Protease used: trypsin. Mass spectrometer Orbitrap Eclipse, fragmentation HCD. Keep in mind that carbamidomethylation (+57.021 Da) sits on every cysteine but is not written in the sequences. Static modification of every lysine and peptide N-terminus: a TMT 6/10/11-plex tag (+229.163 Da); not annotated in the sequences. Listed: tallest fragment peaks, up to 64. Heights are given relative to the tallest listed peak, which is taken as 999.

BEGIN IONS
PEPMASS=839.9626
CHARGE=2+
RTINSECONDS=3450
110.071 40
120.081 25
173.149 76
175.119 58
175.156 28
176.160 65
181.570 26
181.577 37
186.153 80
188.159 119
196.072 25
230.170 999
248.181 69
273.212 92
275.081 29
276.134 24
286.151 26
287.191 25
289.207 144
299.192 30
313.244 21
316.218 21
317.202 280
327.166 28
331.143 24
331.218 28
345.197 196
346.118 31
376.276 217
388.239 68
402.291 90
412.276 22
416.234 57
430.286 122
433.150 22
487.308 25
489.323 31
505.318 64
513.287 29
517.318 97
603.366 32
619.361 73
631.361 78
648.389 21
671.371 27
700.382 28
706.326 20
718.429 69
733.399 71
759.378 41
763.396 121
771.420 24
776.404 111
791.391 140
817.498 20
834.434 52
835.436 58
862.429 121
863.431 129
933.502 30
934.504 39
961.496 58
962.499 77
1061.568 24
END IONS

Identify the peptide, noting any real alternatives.
SLSNCAVVNEK
Probability: 99%
Lower-ranked matches: none found

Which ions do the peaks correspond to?
tag ion 230.170, a1 289.207, b1 317.202, int CAV 331.143, int NCA 346.118, y1 376.276, a2 402.291, b2-H2O 412.276, b2 430.286, int SNCA 433.150, y2-H2O 487.308, a3 489.323, y2 505.318, b3 517.318, a4 603.366, y3 619.361, b4 631.361, y4 718.429, a5 763.396, b5 791.391, y5 817.498, a6 834.434, b6 862.429, b6 13C 863.431, a7 933.502, b7 961.496

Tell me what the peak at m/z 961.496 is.
The peak at m/z 961.496 is the ion b7, which here means the first 7 residues (SLSNCAV), charge 1+.

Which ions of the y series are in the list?
y1, y2, y3, y4 and y5.

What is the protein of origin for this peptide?
Vesicle-fusing ATPase (Nsf, P46460), residues 17 to 27.

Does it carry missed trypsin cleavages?
Missed sites: 0.